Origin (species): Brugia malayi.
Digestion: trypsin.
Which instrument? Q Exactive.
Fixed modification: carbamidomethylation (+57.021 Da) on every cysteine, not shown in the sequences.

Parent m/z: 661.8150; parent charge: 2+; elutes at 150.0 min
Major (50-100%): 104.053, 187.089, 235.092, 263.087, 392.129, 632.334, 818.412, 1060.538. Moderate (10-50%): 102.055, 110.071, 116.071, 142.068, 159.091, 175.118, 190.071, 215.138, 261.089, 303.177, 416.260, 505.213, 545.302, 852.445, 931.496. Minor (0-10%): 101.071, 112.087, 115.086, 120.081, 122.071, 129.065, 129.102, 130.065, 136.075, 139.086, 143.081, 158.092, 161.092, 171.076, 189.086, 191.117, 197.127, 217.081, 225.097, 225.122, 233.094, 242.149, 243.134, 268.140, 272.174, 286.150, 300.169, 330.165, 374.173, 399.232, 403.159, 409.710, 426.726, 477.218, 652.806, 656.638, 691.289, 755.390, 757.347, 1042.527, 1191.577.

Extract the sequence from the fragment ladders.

Precursor neutral mass is 1321.615 Da (m/z 661.8150, charge state 2+).

Series: y; read from: C-terminus; start: water plus a proton (19.018):
y1 175.118: +156.100 = R
y2 303.177: +128.059 = Q
y3 416.260: +113.083 = L/I
y4 545.302: +129.042 = E
y5 632.334: +87.032 = S
y6 818.412: +186.078 = W
y7 931.496: +113.084 = L/I
y8 1060.538: +129.042 = E
y9 1191.577: +131.039 = M
Intact peptide (MH+) less the final y ion: 131.05 = M

The b ions, taken from the N-terminus, build up from a proton (1.007):
b2 263.087: +262.080 = a gap that could be D + F, or D + M(+15.99), or M + M
b3 392.129: +129.042 = E
b4 505.213: +113.084 = L/I
b5 691.289: +186.076 = W

The matching peptide is MMELWSELQR; 1321.616 Da is its calculated mass. The mass differences alone cannot distinguish L from I.

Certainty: high
Marked peaks: imm(Q) 101.071, imm(E) 102.055, imm(M) 104.053, imm(R-NH3) 112.087, y1-NH3 158.092, imm(W) 159.091, y1 175.118, internal-SE-CO 189.086, internal-EL-CO 215.138, internal-SE 217.081, internal-EL-H2O 225.122, internal-ME-CO 233.094, a2 235.092, internal-LQ 242.149, internal-EL 243.134, internal-ME 261.089, b2 263.087, internal-LW-CO 272.174, y2-NH3 286.150, internal-LW 300.169, y2 303.177, internal-SEL 330.165, internal-MEL 374.173, b3 392.129, y3-NH3 399.232, internal-WSE 403.159, y6++ 409.710, y3 416.260, a4 477.218, b4 505.213, y4 545.302, y5 632.334, parent-H2O++ 652.806, b5 691.289, y6 818.412, y7 931.496, y8-H2O 1042.527, y8 1060.538, y9 1191.577